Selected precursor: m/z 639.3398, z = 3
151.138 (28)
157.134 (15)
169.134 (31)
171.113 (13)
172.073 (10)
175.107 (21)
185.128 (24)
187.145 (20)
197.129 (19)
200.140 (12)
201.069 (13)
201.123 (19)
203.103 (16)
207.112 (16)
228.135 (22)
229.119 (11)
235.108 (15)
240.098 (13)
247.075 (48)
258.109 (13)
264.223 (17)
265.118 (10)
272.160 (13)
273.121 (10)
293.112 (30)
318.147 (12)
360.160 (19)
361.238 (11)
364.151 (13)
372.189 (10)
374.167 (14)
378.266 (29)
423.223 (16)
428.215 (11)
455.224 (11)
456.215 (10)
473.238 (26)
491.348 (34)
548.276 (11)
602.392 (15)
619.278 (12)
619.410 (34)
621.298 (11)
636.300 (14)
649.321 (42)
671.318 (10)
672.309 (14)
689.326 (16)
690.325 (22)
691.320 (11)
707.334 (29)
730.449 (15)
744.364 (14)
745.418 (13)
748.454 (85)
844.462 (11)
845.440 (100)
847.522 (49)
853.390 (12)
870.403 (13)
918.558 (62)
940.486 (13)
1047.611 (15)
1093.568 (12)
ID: LATQSNEITIPVTFESR[+10.0083] (85%)
Explained intensity: 19%
Cleavages seen: 6 of 16
Protein: Heat shock protein beta-1 (HSPB1, P04792)
Organism: Homo sapiens
Neutral mass: 1914.998 Da
Peak identities:
845.440,y7
649.321,y5
185.128,b2
423.223,y7(2+)
157.134,a2
744.364,b7
272.160,y2
940.486,b9-H2O
548.276,y4

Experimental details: Biological source: Homo sapiens. Sample conditions: strain: HAP1; material: cells; dose: 5 µM; time: 4 hours; extract: diGly (ubiquitin remnant) peptide enrichment. Proteins were subjected to digestion with trypsin. MS2 spectra: HCD, acquired on Q Exactive Plus.